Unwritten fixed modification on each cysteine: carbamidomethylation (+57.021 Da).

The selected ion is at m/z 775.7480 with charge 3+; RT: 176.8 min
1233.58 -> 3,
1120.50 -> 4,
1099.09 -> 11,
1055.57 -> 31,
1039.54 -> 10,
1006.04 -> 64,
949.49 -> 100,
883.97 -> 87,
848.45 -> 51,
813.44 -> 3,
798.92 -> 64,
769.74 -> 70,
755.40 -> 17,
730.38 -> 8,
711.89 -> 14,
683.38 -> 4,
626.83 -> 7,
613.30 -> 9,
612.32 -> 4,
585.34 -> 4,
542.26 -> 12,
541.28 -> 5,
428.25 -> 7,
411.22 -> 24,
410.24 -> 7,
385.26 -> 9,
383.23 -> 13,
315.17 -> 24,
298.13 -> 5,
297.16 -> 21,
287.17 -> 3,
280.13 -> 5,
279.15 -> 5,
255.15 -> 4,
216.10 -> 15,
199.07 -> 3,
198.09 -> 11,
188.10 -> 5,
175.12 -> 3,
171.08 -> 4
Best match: QSVIMAVSSGLGRPEVEAELPR
Reliability: firm
Next best: none
PTMs: none
Formula: C99H169N29O33S
Monoisotopic mass: 2324.2158 Da
Precursor mass error: +2.7 ppm
Share of listed intensity explained: 94%
Bond coverage: 16 of 21
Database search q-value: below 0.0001
Precursor neutral mass: 2324.222 Da
Order not shown by the fragments: G12-R13, P14-E15, V16-E17, A18-E19, L20-P21
Fragment assignments: y1 (175.12), y3 (385.26), y5 (585.34), y7 (813.44), y9 (1039.54), y11(2+) (626.83), y12(2+) (683.38), y13(2+) (711.89), y14(2+) (755.40), y15(2+) (798.92), y16(2+) (848.45), y17(2+) (883.97), y18(2+) (949.49), y19(2+) (1006.04), y20(2+) (1055.57), y21(2+) (1099.09), b2 (216.10), b3 (315.17), b4 (428.25), y2-NH3 (255.15), b2-H2O (198.09), b2-NH3 (199.07), b3-H2O (297.16), b4-H2O (410.24), b4-NH3 (411.22), b5-H2O (541.28), b5-NH3 (542.26), b6-H2O (612.32), b6-NH3 (613.30), a2 (188.10), a3 (287.17), precursor-H2O(3+) (769.74)

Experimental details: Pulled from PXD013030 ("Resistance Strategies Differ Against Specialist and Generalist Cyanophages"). Proteins were digested with trypsin. The fragmentation method was HCD, and the measurements were made on Q Exactive.